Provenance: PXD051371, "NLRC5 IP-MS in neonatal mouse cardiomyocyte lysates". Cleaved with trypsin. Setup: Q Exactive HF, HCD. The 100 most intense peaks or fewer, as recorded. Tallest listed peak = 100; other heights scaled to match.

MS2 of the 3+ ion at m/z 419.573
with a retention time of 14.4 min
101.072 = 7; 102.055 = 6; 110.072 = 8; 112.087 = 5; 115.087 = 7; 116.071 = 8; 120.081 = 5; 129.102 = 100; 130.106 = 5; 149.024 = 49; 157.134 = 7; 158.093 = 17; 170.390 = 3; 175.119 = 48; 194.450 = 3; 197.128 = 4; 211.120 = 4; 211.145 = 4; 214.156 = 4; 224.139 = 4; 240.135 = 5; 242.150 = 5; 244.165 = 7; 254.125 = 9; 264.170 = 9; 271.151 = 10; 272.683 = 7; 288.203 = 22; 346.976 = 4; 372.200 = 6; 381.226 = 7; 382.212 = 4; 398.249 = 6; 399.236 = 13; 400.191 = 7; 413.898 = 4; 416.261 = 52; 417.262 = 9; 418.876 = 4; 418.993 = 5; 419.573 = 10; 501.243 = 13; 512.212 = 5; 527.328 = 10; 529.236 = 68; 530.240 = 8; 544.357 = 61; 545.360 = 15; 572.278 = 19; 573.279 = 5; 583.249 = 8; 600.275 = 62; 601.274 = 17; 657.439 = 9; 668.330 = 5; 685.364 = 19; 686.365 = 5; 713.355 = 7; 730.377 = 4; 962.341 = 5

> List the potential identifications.
- NREEAIKQLR, 0.99

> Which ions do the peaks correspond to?
ion	m/z
y1	175.119
y2	288.203
y3	416.261
y4	544.357
y4 2+	272.683
y5	657.439
b2	271.151
b3	400.191
b4	529.236
b5	600.275
b6	713.355
y1-NH3	158.093
y3-H2O	398.249
y3-NH3	399.236
y4-NH3	527.328
y4-NH3 2+	264.170
b2-NH3	254.125
b4-NH3	512.212
b5-NH3	583.249
a3	372.200
a4	501.243
a5	572.278
a6	685.364
prec-NH3 3+	413.898
prec 3+	419.573
internal QL-CO	214.156
internal QL	242.150
immonium Q	101.072
immonium E	102.055
immonium R-NH3	112.087
y3 iso1	417.262
b4 iso1	530.240
y4 iso1	545.360
a5 iso1	573.279
b5 iso1	601.274
a6 iso1	686.365

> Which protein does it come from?
Myosin-9 (Myh9, Q8VDD5), residues 1632 to 1641.

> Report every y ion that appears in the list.
y1, y2, y3, y4 and y5.

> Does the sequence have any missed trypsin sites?
2, namely after R2 and K7.

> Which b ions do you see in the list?
b2, b3, b4, b5 and b6.